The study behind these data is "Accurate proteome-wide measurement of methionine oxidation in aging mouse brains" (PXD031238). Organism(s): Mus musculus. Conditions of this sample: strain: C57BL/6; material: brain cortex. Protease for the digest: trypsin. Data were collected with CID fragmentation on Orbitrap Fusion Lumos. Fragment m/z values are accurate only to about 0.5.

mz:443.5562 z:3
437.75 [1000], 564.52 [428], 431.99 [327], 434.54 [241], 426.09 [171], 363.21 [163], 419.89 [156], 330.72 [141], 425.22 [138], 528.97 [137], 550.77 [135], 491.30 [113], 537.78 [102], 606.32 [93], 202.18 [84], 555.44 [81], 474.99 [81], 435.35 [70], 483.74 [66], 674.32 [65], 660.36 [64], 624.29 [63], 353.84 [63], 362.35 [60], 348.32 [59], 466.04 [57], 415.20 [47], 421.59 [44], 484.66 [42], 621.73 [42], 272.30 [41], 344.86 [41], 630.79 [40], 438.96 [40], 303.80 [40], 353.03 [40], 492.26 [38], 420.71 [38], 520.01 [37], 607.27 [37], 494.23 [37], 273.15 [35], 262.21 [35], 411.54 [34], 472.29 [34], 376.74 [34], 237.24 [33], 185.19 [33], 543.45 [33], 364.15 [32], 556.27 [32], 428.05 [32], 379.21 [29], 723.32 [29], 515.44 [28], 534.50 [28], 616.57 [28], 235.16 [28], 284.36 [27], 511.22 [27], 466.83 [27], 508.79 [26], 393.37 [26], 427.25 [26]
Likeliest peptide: NM(ox)TAEFKKTDK
Confidence in the match: moderate
Fragment ions: 491.30 [y4]; 419.89 [b7 2+]; 363.21 [y3 or b3]; 474.99 [b8-H2O 2+ or y8-H2O 2+]; 437.75 [p-H2O 3+]; 492.26 [y4 iso1]